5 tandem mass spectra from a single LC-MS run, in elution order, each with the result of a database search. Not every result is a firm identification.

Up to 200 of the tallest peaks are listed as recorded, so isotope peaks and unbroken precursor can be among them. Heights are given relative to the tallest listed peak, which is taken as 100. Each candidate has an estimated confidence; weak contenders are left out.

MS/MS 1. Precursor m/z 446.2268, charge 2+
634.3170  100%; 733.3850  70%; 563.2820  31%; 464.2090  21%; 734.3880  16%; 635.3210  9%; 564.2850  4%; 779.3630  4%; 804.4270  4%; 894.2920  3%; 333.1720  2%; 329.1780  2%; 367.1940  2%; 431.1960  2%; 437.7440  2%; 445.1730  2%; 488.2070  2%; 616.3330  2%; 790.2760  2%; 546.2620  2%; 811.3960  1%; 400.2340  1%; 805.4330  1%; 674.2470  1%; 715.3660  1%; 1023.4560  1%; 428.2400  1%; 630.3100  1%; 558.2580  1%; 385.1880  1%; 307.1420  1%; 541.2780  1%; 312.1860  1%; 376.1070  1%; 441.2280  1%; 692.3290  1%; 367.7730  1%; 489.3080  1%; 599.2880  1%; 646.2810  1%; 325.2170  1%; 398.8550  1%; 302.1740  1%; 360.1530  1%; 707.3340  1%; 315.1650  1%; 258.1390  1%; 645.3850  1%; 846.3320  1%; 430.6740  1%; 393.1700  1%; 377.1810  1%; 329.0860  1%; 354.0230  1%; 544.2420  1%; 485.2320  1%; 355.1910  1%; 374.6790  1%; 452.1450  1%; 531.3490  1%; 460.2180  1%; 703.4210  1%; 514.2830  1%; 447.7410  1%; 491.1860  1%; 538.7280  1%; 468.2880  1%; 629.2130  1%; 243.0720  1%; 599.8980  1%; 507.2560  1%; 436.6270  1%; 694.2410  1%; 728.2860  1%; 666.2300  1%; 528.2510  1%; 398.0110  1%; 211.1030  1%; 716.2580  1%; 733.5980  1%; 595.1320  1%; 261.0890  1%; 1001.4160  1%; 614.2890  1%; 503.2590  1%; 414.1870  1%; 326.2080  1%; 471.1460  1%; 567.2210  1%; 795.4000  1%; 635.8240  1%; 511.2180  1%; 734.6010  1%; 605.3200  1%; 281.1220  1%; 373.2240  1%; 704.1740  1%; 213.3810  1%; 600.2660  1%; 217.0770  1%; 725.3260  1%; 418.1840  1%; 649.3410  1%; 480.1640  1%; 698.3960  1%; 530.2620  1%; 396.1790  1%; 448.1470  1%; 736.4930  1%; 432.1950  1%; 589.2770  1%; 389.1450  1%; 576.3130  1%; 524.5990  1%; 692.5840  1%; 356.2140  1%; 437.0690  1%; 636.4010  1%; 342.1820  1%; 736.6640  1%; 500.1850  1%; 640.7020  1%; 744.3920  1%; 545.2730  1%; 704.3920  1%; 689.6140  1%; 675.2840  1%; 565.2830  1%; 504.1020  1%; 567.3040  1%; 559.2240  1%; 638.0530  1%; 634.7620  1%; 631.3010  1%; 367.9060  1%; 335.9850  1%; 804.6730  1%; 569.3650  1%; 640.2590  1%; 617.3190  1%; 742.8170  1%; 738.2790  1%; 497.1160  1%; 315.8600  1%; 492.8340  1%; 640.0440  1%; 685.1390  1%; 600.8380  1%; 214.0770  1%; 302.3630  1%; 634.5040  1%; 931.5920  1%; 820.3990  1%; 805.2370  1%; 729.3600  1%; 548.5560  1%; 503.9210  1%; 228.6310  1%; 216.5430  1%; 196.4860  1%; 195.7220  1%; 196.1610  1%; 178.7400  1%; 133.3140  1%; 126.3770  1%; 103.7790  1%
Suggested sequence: no confident match

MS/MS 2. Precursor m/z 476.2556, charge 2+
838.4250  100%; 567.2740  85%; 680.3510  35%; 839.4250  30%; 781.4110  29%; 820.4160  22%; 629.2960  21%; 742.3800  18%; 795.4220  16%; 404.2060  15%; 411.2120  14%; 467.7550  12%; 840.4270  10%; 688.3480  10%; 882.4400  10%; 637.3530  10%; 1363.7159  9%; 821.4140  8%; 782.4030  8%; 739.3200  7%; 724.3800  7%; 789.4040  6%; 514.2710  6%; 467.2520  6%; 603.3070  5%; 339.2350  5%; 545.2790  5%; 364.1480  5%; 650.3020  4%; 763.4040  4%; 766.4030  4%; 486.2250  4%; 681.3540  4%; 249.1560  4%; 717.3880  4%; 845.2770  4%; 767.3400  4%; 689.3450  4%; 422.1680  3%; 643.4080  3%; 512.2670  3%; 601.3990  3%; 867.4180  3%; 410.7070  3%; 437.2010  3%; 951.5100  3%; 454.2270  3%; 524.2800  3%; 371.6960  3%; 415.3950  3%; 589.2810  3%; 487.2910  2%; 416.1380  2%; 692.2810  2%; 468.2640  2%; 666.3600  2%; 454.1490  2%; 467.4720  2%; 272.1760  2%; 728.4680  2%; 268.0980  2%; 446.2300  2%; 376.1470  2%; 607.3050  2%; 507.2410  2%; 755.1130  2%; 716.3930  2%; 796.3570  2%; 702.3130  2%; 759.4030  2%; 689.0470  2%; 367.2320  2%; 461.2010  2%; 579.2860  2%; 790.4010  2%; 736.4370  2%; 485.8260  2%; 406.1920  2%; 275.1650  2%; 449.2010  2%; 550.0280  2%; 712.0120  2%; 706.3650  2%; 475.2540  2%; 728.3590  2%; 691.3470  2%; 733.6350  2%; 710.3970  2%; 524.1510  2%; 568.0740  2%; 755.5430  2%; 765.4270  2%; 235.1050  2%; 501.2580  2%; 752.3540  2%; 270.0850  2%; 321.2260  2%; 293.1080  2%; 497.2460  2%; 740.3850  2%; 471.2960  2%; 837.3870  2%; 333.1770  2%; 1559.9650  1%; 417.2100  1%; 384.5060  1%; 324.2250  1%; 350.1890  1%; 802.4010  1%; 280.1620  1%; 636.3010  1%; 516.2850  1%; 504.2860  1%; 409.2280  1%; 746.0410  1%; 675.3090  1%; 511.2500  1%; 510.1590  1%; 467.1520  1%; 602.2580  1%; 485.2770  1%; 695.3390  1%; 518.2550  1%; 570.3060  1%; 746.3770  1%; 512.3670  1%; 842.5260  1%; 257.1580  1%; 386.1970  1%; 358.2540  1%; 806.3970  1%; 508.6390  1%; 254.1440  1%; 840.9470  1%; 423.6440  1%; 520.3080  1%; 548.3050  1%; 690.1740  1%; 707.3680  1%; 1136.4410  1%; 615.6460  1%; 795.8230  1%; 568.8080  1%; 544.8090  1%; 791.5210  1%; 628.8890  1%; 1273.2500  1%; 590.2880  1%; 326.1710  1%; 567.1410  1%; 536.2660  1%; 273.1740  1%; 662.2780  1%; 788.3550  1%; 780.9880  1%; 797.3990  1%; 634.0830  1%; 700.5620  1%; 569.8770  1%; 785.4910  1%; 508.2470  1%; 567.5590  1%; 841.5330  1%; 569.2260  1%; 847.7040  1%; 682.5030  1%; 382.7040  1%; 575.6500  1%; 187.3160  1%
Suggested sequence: LGTIYEAGK 95%
Modifications: none
Elemental formula: C43H70N10O14
Error: -11.2 ppm
From protein: Phosphoketolase (PDIGIT_LOCUS8069, A0A9W4UGN9)
Peak labels: y3+ at 275.1650, y4+ at 404.2060, y5+ at 567.2740, y6+ at 680.3510, y7+ at 781.4110, y8+ at 838.4250, b5+ at 548.3050, y3-H2O+ at 257.1580, y4-H2O+ at 386.1970, y7-H2O+ at 763.4040, y8-H2O+ at 820.4160, y8-H2O++ at 410.7070, y8-NH3++ at 411.2120, b3-H2O+ at 254.1440, b4-H2O+ at 367.2320, a5+ at 520.3080, precursor-H2O++ at 467.2520, precursor-NH3++ at 467.7550, precursor+ at 951.5100, YEA internal at 364.1480, IYE internal at 406.1920, TIYE internal at 507.2410, TIYE internal 13C at 508.2470, y8-H2O+ 13C at 821.4140, y8+ 13C at 839.4250, y8+ 13C2 at 840.4270
Probable second peptide in the scan: LPLDQGGPR (2+), giving b3+ at 324.2250, y5+ at 514.2710, y6+ at 629.2960, b7+ at 681.3540, y7+ at 742.3800

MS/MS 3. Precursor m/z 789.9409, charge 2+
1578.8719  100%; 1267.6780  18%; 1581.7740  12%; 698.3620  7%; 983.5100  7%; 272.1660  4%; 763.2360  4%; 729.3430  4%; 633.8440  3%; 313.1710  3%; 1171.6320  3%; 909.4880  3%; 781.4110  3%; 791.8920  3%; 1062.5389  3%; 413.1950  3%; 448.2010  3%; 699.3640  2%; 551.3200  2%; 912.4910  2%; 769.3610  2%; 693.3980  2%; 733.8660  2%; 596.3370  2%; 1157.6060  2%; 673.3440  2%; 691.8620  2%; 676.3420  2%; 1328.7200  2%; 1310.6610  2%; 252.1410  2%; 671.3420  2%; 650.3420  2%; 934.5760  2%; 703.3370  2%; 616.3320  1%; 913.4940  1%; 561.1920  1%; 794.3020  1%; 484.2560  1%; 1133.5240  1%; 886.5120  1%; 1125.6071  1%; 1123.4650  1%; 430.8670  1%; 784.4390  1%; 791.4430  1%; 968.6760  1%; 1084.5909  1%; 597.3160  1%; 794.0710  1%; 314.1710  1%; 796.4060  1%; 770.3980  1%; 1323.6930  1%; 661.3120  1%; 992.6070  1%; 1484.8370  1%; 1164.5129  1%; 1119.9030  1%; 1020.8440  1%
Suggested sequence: unidentified

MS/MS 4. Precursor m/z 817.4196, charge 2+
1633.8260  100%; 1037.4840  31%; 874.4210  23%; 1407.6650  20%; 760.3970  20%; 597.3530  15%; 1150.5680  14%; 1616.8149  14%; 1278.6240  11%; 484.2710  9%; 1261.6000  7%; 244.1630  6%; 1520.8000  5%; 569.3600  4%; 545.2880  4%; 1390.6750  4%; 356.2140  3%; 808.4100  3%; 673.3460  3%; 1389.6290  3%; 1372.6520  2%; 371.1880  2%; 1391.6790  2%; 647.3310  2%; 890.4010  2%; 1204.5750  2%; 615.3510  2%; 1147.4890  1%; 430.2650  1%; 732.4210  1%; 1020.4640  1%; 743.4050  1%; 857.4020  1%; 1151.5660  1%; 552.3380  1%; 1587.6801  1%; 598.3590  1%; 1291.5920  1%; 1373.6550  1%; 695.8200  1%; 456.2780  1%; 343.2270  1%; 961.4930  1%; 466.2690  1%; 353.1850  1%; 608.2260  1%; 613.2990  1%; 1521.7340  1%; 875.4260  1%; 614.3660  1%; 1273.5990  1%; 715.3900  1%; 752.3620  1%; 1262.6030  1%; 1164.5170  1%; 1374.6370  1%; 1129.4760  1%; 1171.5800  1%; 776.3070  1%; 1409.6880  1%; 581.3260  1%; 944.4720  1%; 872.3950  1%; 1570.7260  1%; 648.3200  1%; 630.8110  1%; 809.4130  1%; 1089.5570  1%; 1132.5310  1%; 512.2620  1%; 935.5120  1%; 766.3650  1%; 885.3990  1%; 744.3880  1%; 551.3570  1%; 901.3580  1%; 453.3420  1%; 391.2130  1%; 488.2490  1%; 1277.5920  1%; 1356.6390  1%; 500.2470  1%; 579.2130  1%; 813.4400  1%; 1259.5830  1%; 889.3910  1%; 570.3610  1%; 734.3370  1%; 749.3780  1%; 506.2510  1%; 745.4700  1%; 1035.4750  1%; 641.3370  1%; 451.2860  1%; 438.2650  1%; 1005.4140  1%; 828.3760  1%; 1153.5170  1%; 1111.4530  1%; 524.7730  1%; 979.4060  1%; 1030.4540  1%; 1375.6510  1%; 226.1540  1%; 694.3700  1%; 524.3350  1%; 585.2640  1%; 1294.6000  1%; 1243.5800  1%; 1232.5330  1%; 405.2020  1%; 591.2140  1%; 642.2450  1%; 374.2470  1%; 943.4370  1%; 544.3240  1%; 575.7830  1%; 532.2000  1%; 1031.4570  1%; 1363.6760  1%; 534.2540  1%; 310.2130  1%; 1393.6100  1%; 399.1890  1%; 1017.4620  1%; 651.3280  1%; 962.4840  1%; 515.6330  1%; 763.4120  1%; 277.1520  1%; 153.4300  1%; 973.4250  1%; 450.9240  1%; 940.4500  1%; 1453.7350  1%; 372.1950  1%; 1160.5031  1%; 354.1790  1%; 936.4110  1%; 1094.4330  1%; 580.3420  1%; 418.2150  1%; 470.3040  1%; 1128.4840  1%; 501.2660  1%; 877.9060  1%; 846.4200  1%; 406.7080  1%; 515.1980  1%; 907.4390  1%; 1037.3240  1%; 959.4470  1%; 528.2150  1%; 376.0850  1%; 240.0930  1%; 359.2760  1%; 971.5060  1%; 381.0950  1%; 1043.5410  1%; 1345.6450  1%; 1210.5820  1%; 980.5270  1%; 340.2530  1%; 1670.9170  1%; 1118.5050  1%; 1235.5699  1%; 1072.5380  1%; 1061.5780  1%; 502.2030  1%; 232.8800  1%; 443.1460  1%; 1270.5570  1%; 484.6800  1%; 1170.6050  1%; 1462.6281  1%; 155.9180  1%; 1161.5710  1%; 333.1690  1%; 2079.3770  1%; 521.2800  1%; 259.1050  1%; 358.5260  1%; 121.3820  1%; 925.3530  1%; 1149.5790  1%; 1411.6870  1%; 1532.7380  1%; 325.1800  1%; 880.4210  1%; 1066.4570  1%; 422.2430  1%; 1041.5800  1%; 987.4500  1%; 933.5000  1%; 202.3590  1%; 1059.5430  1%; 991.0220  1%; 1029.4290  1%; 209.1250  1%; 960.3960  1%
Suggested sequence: not identified

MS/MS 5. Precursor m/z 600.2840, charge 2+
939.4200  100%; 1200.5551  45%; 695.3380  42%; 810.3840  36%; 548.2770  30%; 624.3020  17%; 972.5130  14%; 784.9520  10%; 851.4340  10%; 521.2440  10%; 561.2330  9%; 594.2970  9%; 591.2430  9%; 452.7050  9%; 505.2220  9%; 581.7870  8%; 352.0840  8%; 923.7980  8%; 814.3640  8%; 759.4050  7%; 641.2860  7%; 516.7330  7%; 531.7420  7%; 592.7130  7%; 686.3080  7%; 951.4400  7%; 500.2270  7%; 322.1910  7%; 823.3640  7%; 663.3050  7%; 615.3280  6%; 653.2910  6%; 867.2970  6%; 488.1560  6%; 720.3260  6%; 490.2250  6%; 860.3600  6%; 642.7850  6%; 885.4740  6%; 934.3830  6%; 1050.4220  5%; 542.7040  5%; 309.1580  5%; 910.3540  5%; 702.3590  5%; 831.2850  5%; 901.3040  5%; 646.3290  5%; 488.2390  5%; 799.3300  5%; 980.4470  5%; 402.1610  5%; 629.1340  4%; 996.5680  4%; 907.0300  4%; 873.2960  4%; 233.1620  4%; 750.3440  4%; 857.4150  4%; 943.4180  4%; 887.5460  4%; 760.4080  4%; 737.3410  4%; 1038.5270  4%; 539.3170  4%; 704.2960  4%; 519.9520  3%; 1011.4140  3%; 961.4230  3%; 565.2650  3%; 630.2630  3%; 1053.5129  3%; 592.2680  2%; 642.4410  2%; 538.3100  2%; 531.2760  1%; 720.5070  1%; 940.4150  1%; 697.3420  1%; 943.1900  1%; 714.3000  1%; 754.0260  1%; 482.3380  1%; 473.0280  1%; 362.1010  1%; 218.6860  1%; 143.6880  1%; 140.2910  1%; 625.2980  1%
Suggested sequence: FIEDFPEFR 80%
Peak labels: y2+ at 322.1910, y4+ at 548.2770, y5+ at 695.3380, y6+ at 810.3840, y7+ at 939.4200, b4+ at 505.2220, a2+ at 233.1620, y7+ 13C at 940.4150

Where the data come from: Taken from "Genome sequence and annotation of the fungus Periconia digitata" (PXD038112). The biological material was derived from Periconia digitata. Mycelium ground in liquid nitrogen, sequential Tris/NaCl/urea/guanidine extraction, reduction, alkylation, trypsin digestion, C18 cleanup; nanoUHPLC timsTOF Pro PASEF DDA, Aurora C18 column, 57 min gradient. Recorded for this sample: strain: Y3 (CNCM I-4278); material: mycelium. Proteolytic enzyme: trypsin. Note that the instrument was timsTOF Pro.